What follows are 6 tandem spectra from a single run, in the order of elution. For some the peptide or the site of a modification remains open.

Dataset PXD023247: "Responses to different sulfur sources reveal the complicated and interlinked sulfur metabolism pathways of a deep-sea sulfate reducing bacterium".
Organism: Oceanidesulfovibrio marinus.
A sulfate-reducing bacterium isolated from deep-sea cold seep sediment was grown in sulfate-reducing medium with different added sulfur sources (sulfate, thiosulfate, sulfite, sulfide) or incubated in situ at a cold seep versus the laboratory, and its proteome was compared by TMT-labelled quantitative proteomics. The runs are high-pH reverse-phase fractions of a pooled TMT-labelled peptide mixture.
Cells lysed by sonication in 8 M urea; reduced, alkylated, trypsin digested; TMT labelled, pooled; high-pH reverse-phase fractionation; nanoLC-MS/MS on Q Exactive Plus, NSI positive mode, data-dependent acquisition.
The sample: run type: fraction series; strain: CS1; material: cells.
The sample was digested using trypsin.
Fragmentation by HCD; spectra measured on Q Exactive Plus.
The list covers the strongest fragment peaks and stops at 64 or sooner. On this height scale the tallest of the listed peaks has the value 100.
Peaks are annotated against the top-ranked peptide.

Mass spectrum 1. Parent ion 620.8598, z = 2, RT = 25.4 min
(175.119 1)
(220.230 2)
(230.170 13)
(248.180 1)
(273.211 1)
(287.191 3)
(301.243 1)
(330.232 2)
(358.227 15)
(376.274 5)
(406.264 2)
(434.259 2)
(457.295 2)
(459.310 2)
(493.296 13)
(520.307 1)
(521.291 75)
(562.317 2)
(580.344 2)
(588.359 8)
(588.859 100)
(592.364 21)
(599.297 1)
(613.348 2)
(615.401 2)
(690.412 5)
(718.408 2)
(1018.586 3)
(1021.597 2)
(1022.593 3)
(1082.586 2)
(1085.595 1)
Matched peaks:
376.274,y1+
287.191,b1+
434.259,b2+
562.317,b3+
718.408,b5+
459.310,y2-CH4SO+
615.401,y4-CH4SO+
406.264,a2+
690.412,a5+
588.859,precursor-CH4SO++
230.170,tag ion
Candidate sequences:
* [TMT6plex]-GFQGVM[Oxidation]K[TMT6plex]	strong, 90%
Mass error: -0.1 ppm
Neutral mass: 1239.705 Da

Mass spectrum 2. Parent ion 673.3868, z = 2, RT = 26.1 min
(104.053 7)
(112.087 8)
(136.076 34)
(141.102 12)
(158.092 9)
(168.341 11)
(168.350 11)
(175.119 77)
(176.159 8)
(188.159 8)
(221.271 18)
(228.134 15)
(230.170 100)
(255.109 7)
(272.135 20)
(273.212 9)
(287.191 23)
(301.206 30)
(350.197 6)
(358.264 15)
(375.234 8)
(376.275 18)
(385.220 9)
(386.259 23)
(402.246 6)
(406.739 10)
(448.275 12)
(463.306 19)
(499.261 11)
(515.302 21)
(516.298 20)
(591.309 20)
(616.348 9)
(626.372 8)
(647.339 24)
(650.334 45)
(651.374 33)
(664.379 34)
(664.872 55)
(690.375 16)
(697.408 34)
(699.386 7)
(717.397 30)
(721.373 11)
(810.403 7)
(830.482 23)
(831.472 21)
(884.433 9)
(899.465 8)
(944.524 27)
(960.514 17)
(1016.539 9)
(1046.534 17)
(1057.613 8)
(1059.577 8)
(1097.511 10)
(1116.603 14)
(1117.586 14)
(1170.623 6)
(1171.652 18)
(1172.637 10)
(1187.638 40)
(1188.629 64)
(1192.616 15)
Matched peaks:
175.119,y1+
402.246,y3+
831.472,y7+
960.514,y8+
1059.577,y9+
287.191,b1+
386.259,b2+
515.302,b3+
616.348,b4+
717.397,b5+
830.482,b6+
944.524,b7+
1057.613,b8+
1171.652,b9+
158.092,y1-NH3+
272.135,y2-NH3+
385.220,y3-NH3+
499.261,y4-NH3+
699.386,b5-H2O+
358.264,a2+
664.379,precursor-H2O++
664.872,precursor-NH3++
112.087,R-NH3 immonium
230.170,tag ion
Candidate sequences:
* [TMT6plex]-GVETTINLNR	very strong, 99%
Mass error: +2.0 ppm
Neutral mass: 1344.759 Da
Another precursor seems to contribute: [TMT6plex]-AFSDAYSK[TMT6plex]/2 at m/z 673.87, with y1+ 376.275, b2+ 448.275, y2+ 463.306, y3+ 626.372, b4+ 650.334, y4+ 697.408, b5+ 721.373, b6+ 884.433, y6+ 899.465, y7+ 1046.534

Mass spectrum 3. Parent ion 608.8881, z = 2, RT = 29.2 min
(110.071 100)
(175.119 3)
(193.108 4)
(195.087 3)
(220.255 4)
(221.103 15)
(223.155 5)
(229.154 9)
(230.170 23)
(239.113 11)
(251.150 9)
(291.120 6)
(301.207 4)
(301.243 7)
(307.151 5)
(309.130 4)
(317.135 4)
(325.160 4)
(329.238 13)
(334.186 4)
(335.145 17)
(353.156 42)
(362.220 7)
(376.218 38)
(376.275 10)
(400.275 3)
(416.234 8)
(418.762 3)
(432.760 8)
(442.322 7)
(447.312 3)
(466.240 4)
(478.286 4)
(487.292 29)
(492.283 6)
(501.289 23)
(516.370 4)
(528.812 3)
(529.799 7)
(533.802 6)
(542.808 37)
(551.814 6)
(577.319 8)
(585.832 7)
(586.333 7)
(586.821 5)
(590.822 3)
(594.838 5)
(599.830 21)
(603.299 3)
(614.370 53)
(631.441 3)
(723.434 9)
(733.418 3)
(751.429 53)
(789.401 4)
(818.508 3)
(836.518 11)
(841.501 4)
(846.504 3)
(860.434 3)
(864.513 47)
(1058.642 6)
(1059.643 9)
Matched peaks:
376.275,y1+
447.312,y2+
329.238,b1+
400.275,b2+
586.333,b4+
841.501,b7+
301.243,a1+
230.170,tag ion
Candidate sequences:
* [TMT6plex]-VAADLAAK[TMT6plex]	strong, 90%
Mass error: +2.0 ppm
Neutral mass: 1215.762 Da

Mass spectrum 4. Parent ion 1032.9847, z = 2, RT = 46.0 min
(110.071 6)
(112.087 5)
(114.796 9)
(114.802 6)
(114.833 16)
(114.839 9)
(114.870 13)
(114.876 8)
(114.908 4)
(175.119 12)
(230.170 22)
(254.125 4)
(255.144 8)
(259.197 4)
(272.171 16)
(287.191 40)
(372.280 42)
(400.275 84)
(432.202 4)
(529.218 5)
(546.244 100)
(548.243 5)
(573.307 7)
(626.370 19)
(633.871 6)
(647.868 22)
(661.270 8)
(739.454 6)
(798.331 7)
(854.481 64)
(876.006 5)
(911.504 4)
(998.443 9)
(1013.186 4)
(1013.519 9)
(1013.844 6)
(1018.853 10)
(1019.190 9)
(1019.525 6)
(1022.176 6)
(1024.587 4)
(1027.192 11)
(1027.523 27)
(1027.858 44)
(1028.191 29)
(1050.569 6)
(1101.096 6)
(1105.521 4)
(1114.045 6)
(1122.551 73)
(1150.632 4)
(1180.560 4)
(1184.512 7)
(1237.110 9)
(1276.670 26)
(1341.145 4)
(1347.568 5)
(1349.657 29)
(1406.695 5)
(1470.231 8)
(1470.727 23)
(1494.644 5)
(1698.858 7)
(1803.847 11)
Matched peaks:
175.119,y1+
573.307,b3+
1105.521,b8+
112.087,R-NH3 immonium
230.170,tag ion
Candidate sequences:
* [TMT6plex]-LDDGTMGWPEEAPFDR	weak, 60%
Neutral mass: 2063.955 Da
Another precursor seems to contribute: [TMT6plex]-GLPELDGLNRPVLFYGETVHDNC[Carbamidomethyl]PR/3 at m/z 1033.20, with y2+ 272.171, b2+ 400.275, y3+ 432.202, y4+ 546.244, b4+ 626.370, y5+ 661.270, b5+ 739.454, y6+ 798.331, b6+ 854.481, b7+ 911.504, y8+ 998.443, b8+ 1024.587, y10+ 1184.512, y11+ 1347.568, y12+ 1494.644, y15+ 1803.847

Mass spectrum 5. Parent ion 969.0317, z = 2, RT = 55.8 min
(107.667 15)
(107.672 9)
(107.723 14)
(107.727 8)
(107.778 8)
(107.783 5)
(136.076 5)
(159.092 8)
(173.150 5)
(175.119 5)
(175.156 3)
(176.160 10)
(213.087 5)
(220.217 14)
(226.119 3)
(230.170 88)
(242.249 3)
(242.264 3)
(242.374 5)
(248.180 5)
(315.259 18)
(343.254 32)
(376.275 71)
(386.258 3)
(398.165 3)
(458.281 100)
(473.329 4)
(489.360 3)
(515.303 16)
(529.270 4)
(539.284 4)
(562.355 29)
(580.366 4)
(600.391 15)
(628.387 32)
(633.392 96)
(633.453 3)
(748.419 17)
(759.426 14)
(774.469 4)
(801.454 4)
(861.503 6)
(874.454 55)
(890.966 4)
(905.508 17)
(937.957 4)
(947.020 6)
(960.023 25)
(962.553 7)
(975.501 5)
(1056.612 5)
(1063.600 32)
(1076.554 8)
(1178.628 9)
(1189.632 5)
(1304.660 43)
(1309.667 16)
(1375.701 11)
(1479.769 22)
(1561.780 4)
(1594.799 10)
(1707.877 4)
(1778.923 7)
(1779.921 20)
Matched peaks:
376.275,y1+
562.355,y2+
633.392,y3+
748.419,y4+
861.503,y5+
962.553,y6+
1063.600,y7+
1178.628,y8+
1309.667,y9+
1479.769,y11+
1594.799,y12+
343.254,b1+
458.281,b2+
515.303,b3+
628.387,b4+
759.426,b5+
874.454,b6+
975.501,b7+
1076.554,b8+
1189.632,b9+
1304.660,b10+
1375.701,b11+
1561.780,b12+
315.259,a1+
600.391,a4+
960.023,precursor-H2O++
159.092,W immonium
230.170,tag ion
Candidate sequences:
* [TMT6plex]-LDGIMDTTLDAWK[TMT6plex]	very strong, 99%
Mass error: +5.5 ppm
Neutral mass: 1936.049 Da

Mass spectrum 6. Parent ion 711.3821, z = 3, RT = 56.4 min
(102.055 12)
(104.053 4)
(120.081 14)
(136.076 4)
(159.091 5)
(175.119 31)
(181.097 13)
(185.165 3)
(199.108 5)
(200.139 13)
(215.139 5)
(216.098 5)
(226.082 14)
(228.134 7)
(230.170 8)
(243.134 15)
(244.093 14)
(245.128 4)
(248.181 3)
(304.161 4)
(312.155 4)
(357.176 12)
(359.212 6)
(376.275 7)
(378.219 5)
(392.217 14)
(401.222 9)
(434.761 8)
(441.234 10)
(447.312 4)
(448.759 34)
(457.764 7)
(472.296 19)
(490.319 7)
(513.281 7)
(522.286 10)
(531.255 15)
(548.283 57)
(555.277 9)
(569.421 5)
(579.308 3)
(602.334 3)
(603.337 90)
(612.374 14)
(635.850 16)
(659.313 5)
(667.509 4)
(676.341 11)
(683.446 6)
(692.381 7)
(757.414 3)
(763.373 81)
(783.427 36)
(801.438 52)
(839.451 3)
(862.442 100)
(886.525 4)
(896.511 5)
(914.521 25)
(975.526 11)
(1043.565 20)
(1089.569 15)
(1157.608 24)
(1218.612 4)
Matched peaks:
175.119,y1+
304.161,y2+
548.283,y4+
676.341,y5+
763.373,y6+
862.442,y7+
975.526,y8+
1089.569,y9+
1218.612,y10+
359.212,b1+
472.296,b2+
603.337,b3+
801.438,b5+
914.521,b6+
1043.565,b7+
1157.608,b8+
531.255,y4-NH3+
659.313,y5-NH3+
783.427,b5-H2O+
896.511,b6-H2O+
886.525,a6+
181.097,int PT-H2O
199.108,int PT
200.139,int NI-CO
215.139,int TL
216.098,int SQ
226.082,int EN-H2O
228.134,int NI
243.134,int LE
244.093,int EN
245.128,int PF
357.176,int LEN
441.234,int PTLE
555.277,int PTLEN
102.055,E immonium
104.053,M immonium
120.081,F immonium
230.170,tag ion
Candidate sequences:
* [TMT6plex]-ELMPTLENIVSQPFER	very strong, 99%
Mass error: +2.7 ppm
Neutral mass: 2131.124 Da